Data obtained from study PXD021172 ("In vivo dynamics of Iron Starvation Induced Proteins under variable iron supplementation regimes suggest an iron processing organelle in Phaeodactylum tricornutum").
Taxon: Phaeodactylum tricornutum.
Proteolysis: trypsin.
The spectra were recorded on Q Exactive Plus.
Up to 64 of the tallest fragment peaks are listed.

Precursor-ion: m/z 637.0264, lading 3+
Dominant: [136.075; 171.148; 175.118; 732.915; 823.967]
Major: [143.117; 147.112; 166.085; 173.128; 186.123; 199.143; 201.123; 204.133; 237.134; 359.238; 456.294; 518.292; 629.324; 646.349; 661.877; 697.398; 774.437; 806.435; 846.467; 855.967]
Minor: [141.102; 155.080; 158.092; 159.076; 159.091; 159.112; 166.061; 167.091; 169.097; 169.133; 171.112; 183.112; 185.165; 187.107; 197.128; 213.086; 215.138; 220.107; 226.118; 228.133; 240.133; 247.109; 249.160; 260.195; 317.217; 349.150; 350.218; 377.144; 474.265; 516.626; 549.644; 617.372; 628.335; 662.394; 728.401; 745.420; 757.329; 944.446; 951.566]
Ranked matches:
#1 VVVM(ox)AATNRPGVIEPALR: 0.99
Modifications: oxidation on M4 | Elemental formula: C83H145N25O24S | Monoisotopic mass: 1908.0615 Da | Cleavages seen: 9 of 17 | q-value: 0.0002 | Measured neutral mass: 1908.057 Da | Residues the ladder does not order: T7-R9, P10-E14, A16-L17
Explained peaks: 158.092 (y1-NH3); 171.148 (a2); 175.118 (y1); 199.143 (b2); 359.238 (y3); 456.294 (y4); 661.877 (y12++); 697.398 (y13++); 732.915 (y14++); 774.437 (y15-CH4SO++); 806.435 (y15++); 823.967 (y16-CH4SO++); 855.967 (y16++); 951.566 (y9)